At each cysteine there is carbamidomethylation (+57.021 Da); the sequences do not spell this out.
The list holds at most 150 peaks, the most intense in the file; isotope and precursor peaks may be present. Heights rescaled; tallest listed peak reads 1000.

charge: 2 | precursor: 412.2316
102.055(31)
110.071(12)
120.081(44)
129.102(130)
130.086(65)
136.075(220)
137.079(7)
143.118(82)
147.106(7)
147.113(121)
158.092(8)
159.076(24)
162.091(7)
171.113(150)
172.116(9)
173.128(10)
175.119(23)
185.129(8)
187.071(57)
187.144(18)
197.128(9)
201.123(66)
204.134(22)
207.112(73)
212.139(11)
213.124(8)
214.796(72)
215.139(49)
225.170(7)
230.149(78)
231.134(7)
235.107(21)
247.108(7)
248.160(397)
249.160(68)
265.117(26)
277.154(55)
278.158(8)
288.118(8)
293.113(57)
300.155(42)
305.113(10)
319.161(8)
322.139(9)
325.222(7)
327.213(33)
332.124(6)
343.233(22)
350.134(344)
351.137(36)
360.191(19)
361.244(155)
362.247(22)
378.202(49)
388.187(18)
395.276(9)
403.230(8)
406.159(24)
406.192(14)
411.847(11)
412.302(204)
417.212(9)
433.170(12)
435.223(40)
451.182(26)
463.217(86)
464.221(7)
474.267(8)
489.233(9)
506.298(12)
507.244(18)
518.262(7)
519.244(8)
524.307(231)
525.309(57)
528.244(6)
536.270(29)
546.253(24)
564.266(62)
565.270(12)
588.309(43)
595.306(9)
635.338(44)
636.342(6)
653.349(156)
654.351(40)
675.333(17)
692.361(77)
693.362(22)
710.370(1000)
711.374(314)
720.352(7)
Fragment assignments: 147.113 = y1 | 248.160 = y2 | 361.244 = y3 | 524.307 = y4 | 653.349 = y5 | 710.370 = y6 | 171.113 = b2 | 300.155 = b3 | 463.217 = b4 | 129.102 = y1-H2O | 130.086 = y1-NH3 | 230.149 = y2-H2O | 231.134 = y2-NH3 | 343.233 = y3-H2O | 506.298 = y4-H2O | 635.338 = y5-H2O | 692.361 = y6-H2O | 143.118 = a2 | 435.223 = a4 | 403.230 = precursor-H2O²⁺ | 159.076 = GE-CO internal | 187.071 = GE internal | 187.144 = LT-CO internal | 197.128 = LT-H2O internal | 215.139 = LT internal | 249.160 = YL-CO internal | 265.117 = EY-CO internal | 277.154 = YL internal | 293.113 = EY internal | 332.124 = GEY-H2O internal | 350.134 = GEY internal | 360.191 = YLT-H2O internal | 378.202 = YLT internal | 507.244 = EYLT internal | 102.055 = imm E | 136.075 = imm Y | 137.079 = imm Y iso1 | 172.116 = b2 iso1 | 278.158 = YL internal iso1 | 351.137 = GEY internal iso1 | 362.247 = y3 iso1 | 464.221 = b4 iso1 | 525.309 = y4 iso1 | 636.342 = y5-H2O iso1 | 654.351 = y5 iso1 | 693.362 = y6-H2O iso1 | 711.374 = y6 iso1
Best match: LGEYLTK, probability 99%
PTMs: none
Calculated monoisotopic mass: 822.4487 Da
Precursor mass error: -0.1 ppm
Intensity explained: 81%
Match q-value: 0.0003
Protein match: Quinone-reactive Ni/Fe-hydrogenase large chain (NAMH_0575, B9L8N3)
Residues: 240-246
Observed mass: 822.449 Da

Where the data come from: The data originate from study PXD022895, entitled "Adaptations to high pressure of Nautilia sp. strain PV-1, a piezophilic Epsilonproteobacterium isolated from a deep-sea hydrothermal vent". Sample source (organism): Nautilia sp. PV-1. Conditions of this sample: strain: PV-1; material: cells; genome: NZ_CP026530. Proteins were proteolysed with trypsin. Source instrument: Q Exactive HF.